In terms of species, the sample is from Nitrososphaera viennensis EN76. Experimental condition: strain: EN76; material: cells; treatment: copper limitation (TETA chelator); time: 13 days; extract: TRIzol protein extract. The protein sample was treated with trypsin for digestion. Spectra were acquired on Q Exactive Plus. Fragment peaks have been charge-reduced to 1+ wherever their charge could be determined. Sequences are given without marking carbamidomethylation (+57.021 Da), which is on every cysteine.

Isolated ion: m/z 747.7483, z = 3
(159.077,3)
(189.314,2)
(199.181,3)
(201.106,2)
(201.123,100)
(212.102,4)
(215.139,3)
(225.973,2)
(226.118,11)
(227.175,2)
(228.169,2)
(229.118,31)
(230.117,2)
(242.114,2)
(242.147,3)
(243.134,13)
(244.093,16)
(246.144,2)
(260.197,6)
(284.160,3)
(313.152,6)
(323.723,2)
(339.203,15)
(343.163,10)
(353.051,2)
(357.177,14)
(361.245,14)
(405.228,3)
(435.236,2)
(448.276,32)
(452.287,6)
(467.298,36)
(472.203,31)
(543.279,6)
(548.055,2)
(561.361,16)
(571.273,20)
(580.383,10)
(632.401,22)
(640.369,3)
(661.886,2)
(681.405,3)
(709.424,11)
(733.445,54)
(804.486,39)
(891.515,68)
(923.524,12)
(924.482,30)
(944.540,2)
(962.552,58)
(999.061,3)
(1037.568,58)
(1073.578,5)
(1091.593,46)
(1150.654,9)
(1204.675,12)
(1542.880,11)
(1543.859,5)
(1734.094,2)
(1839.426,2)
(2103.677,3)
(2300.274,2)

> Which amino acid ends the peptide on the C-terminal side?
Lysine, symbol K.

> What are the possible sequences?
{"DLQDVKPQLLEASATAISTLK": 0.99}

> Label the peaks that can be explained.
201.123 is a2; 891.515 is y9; 1037.568 is b9; 962.552 is y10; 733.445 is y7; 1091.593 is y11; 804.486 is y8; 467.298 is KPQL internal; 448.276 is y4; 229.118 is b2; 472.203 is b4; 924.482 is b8; 632.401 is y6; 571.273 is b5; 561.361 is y5; 244.093 is QD internal; 339.203 is PQL internal; 357.177 is b3; 361.245 is y3; 243.134 is LE internal; 1204.675 is y12; 1542.880 is y15; 226.118 is PQ internal; 343.163 is QDV internal; 1150.654 is b10; 543.279 is a5; 452.287 is PQLL internal; 260.197 is y2; 1073.578 is y11-H2O; 215.139 is TL internal; 159.077 is AS internal; 199.181 is LL-CO internal; 944.540 is y10-H2O; 228.169 is VK internal; 227.175 is LL internal

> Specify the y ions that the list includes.
y2, y3, y4, y5, y6, y7, y8, y9, y10, y11, y12 and y15.

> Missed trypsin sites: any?
Missed cleavages: none.